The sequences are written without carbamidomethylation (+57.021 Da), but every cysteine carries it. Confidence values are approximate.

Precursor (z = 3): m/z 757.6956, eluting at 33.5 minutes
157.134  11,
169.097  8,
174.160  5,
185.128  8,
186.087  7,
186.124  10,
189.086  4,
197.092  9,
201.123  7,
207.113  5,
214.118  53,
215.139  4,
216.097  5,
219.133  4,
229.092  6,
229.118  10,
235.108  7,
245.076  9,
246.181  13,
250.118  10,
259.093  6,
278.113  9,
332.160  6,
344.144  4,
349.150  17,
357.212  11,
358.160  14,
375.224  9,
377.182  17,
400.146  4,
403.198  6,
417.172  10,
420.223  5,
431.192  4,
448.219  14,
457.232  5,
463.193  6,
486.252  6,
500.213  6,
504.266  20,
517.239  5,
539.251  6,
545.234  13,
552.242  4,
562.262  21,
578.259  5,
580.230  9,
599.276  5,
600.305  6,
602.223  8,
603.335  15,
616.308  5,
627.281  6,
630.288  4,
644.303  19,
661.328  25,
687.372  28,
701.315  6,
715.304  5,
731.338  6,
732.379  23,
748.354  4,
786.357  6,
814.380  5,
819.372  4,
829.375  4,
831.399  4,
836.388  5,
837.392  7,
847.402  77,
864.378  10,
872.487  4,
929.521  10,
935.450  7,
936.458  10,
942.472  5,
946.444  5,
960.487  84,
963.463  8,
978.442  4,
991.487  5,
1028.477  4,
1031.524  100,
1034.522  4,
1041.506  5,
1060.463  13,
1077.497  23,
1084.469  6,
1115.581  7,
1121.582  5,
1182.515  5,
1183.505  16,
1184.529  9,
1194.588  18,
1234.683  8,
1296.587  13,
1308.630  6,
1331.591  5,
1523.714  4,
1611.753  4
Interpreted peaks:
246.18	y2
375.22	y3
504.27	y4
603.34	y5
732.38	y6
847.40	y7
960.49	y8
1031.52	y9
1194.59	y10
1308.63	y11
1523.71	y13
214.12	b2
377.18	b3
448.22	b4
562.26	b5
661.33	b6
748.35	b7
1077.50	b10
357.21	y3-H2O
486.25	y4-H2O
942.47	y8-H2O
197.09	b2-NH3
431.19	b4-NH3
545.23	b5-NH3
644.30	b6-NH3
731.34	b7-NH3
831.40	b8-H2O
1060.46	b10-NH3
186.12	a2
420.22	a4
157.13	internal AL-CO
185.13	internal AL
186.09	internal AN
189.09	internal ST
201.12	internal LD-CO
207.11	internal YA-CO
216.10	internal TN
229.09	internal NN
229.12	internal LD
235.11	internal YA
245.08	internal DE
250.12	internal NY-CO
259.09	internal EE
278.11	internal NY
344.14	internal DEV
349.15	internal NYA
358.16	internal LDE
417.17	internal STNN
457.23	internal LDEV
463.19	internal NYAN
Possible peptides:
1. VNYANVSTNNYALDEVEEVK - high
Precursor error: -2.3 ppm | Bond coverage: 16 of 19 | Measured neutral mass: 2270.065 Da | Order not fixed by the main ion series: V1-N2, T8-N9, V19-K20

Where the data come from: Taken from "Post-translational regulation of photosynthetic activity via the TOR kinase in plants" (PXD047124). Sample: Nicotiana benthamiana. The study asks how TOR kinase regulates the chloroplast ppGpp synthase RSH3. Proteomic runs in Nicotiana benthamiana leaves test proximity labelling of proteins by TurboID-LST8 against a TurboID-YFP control (with or without co-expressed RSH3-GFP, 30 min or 2 h biotin). They also map phosphosites on immunoprecipitated RSH3 N-terminal region-GFP after TOR inhibition with AZD-8055 or a mock control. Sample details: material: leaf; treatment: biotin labelling; extract: streptavidin enrichment of biotinylated proteins. Peptides were produced with trypsin as the protease. The instrument was Q Exactive, and the fragmentation method was HCD.